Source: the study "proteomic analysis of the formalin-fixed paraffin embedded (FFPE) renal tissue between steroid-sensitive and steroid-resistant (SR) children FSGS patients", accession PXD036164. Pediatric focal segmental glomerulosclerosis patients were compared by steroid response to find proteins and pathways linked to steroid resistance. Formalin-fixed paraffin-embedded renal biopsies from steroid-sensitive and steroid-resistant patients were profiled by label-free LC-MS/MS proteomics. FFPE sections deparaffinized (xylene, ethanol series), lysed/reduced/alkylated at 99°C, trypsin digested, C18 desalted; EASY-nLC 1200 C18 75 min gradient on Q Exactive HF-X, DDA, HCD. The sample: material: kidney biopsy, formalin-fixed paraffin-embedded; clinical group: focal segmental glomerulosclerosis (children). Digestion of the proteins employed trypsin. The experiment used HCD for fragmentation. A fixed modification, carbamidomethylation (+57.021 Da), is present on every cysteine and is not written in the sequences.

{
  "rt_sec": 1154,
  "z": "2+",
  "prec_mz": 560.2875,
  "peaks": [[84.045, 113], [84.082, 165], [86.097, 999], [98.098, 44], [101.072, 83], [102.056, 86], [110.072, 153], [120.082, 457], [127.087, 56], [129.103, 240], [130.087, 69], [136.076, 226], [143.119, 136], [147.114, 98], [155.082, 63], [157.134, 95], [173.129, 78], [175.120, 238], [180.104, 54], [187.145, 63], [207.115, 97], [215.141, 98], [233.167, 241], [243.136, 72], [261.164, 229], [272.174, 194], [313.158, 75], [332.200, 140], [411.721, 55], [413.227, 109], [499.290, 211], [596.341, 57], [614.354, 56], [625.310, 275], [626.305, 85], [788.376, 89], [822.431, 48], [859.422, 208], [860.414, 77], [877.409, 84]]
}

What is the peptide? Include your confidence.
LFAYPDTHR (confidence 99%)

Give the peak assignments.
86.097 [imm(L/I)]; 110.072 [imm(H)]; 120.082 [imm(F)]; 136.076 [imm(Y)]; 175.120 [y_1]; 233.167 [a_2]; 261.164 [b_2]; 313.158 [y_5²⁺]; 332.200 [b_3]; 413.227 [y_3]; 625.310 [y_5]; 788.376 [y_6]; 859.422 [y_7]

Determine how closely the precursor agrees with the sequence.
The m/z should be 560.2827 in theory, so the error is +8.5 ppm.